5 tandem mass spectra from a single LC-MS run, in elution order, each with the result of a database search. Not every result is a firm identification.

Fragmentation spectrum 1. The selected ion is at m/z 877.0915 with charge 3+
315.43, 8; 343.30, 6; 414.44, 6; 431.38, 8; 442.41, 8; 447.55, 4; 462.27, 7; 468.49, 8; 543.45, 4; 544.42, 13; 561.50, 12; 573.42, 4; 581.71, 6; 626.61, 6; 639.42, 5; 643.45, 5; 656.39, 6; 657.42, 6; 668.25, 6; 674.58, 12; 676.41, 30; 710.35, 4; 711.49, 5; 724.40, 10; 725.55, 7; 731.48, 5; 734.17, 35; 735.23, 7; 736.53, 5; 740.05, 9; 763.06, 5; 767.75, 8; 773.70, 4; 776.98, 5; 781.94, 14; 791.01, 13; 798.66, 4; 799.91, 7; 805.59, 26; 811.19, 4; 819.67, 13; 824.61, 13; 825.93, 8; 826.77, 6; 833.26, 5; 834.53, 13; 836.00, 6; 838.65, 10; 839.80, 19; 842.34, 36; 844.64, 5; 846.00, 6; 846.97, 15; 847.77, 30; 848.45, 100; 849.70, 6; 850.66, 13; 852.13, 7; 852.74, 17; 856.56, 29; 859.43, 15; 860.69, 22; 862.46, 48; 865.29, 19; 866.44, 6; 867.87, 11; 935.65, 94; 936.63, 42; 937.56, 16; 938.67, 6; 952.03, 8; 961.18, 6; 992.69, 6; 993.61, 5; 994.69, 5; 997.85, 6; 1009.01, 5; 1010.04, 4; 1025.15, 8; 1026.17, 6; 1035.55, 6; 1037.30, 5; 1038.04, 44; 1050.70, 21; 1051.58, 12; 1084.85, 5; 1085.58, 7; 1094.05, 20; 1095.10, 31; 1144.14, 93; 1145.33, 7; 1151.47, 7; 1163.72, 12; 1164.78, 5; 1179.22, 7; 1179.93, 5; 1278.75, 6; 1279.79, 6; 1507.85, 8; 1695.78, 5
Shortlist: no confident match

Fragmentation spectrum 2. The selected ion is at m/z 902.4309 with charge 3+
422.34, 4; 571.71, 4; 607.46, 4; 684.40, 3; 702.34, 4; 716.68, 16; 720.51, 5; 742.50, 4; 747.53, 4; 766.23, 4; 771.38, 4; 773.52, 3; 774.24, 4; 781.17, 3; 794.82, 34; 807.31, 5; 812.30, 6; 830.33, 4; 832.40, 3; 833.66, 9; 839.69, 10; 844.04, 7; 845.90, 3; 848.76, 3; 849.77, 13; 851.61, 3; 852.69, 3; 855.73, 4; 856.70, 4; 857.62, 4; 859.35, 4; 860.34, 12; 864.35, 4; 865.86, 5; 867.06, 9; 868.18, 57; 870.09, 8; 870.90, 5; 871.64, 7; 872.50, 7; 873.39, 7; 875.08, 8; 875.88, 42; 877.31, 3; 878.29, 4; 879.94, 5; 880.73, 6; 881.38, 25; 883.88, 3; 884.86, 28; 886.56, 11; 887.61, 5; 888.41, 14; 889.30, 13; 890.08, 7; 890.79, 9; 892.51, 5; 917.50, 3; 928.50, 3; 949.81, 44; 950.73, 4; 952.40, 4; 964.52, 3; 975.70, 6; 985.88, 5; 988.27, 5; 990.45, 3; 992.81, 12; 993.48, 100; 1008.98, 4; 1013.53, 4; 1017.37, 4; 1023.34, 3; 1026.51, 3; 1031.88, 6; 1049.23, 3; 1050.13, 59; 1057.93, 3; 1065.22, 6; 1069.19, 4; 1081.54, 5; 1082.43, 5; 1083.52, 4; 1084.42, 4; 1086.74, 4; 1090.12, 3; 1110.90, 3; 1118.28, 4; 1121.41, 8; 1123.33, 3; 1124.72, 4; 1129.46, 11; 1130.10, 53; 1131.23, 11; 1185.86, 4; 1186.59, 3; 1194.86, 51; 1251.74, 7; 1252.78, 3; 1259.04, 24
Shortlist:
1. STEEC[+57.0215]LSYFGVSETTGLTPDQ[+0.9840]VKR (very low)
Explained peaks:
716.68: y13++
794.82: y15++
807.31: b7
839.69: y22+++
868.18: y16++
875.08: b16++
949.81: y17++
993.48: y18++
1050.13: y19++
1130.10: y20++
1194.86: y21++
1259.04: y22++

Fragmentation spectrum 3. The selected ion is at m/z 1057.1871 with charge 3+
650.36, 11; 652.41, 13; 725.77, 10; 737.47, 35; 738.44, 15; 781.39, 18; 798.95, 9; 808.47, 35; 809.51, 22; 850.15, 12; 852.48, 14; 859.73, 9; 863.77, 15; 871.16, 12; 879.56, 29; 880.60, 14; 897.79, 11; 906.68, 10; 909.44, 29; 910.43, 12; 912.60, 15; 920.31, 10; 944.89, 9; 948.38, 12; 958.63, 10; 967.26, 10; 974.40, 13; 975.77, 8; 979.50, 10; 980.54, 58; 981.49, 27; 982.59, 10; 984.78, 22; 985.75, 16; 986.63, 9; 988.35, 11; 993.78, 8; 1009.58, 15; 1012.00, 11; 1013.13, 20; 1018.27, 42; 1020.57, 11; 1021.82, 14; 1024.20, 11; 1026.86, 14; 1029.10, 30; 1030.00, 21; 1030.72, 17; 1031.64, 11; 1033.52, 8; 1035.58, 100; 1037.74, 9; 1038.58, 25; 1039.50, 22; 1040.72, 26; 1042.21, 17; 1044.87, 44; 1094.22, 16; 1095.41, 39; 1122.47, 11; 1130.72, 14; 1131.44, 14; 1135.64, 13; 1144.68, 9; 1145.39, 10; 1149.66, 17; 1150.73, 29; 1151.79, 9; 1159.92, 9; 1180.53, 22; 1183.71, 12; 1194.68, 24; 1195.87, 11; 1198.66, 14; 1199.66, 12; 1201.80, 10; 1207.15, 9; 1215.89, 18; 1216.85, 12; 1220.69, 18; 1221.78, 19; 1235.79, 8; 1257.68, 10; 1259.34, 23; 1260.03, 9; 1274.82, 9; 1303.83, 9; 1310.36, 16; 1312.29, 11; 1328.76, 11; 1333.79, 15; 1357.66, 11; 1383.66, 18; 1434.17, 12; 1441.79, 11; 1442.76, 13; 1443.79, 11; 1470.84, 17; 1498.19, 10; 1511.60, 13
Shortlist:
1. QGEEFEQKIGQPTLLLYVDAGAETM[+15.9949]TQR via the M+1 peak (very low)
2. Q[+0.9840]GEEFEQKIGQPTLLLYVDAGAETM[+15.9949]TQR (very low)
3. QGEEFEQ[+0.9840]KIGQPTLLLYVDAGAETM[+15.9949]TQR (very low)
4. QGEEFEQKIGQ[+0.9840]PTLLLYVDAGAETM[+15.9949]TQR (very low)
From protein: Adenylate kinase isoenzyme 1 (Ak1, Q9R0Y5)
Explained peaks under the best match:
652.41: y5
781.39: y6
850.15: b15++
852.48: y7
906.68: b16++
909.44: y8
910.43: y8 13C
980.54: y9
981.49: y9 13C
988.35: b17++
1037.74: b18++
1040.72: y19++
1095.41: y10 or b19++
1130.72: b20++
1194.68: y11 or b22++
1259.34: b23++
1357.66: y12
1470.84: y13

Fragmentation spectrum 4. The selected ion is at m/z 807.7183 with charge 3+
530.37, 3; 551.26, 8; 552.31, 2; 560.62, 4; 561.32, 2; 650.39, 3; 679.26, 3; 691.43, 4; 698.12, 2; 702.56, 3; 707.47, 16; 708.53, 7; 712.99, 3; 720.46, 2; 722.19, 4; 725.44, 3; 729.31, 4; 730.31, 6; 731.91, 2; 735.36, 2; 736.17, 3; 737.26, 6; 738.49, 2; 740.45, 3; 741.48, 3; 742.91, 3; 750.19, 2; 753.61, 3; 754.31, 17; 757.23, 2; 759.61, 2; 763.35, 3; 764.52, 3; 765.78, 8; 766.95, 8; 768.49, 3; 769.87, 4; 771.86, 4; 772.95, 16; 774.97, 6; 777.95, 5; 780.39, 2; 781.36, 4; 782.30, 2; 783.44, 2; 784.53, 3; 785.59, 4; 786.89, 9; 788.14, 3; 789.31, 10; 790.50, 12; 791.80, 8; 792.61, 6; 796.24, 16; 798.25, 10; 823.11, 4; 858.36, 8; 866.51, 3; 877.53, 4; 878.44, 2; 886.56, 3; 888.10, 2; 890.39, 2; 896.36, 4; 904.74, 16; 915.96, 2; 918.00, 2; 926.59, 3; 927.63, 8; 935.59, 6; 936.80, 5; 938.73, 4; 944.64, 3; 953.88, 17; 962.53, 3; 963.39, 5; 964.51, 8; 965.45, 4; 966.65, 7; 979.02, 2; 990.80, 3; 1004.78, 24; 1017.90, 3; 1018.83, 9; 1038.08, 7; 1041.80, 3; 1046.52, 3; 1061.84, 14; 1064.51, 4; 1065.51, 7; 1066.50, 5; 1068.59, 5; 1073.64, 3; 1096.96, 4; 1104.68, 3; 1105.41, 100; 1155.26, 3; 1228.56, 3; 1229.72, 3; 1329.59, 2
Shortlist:
1. LVSSENFD[+57.0215]DYMKEVGVGFATR (very low)
2. LVSSENFDD[+57.0215]YMKEVGVGFATR (very low)
3. LVSSENFDDYMK[+57.0215]EVGVGFATR (very low)
Explained peaks under the best match:
551.26: y5
552.31: y5 13C
650.39: y6
707.47: y7
708.53: y7 13C
789.31: y8-NH3
858.36: b14++
935.59: y9
953.88: y16++
964.51: b17++
1061.84: y18++
1105.41: y19++

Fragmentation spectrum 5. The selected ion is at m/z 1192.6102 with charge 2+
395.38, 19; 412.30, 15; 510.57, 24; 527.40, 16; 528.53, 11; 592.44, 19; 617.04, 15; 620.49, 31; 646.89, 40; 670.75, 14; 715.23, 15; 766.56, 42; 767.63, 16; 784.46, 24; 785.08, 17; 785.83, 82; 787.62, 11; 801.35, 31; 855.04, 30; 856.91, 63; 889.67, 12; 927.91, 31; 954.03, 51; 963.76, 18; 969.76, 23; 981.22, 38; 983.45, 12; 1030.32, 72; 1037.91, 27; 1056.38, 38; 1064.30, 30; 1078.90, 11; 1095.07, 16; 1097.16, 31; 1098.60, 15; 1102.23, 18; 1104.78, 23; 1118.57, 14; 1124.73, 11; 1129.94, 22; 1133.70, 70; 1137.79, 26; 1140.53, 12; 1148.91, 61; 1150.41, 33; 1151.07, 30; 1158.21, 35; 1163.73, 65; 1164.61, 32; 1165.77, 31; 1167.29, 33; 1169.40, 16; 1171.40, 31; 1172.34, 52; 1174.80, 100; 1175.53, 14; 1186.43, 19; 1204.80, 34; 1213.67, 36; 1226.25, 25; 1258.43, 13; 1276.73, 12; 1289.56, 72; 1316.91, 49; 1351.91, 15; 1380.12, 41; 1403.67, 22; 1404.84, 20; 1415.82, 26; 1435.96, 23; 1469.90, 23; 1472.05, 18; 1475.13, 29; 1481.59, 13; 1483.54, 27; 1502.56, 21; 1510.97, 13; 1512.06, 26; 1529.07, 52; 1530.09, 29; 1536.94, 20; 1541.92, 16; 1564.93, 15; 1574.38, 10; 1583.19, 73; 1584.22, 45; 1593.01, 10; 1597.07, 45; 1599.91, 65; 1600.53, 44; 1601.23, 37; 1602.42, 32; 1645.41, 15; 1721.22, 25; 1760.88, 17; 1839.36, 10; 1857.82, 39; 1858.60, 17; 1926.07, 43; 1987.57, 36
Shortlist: none found

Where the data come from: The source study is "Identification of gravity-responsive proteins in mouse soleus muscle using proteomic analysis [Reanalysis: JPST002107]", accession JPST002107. The sample derives from Mus musculus. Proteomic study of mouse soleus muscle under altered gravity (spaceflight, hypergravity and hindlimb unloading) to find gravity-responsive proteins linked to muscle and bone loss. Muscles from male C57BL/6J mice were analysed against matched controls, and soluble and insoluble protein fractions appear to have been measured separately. Soleus muscle proteins, apparently split into soluble and insoluble fractions, tryptic digestion, LC-MS/MS data-dependent acquisition on LTQ Orbitrap Elite; Mascot search against UniProt, 1% FDR; label-free quantification in Progenesis. The digest was prepared with trypsin. Data were collected with CID fragmentation on LTQ Orbitrap Elite. Fragment masses are of low resolution, good to about 0.5 m/z.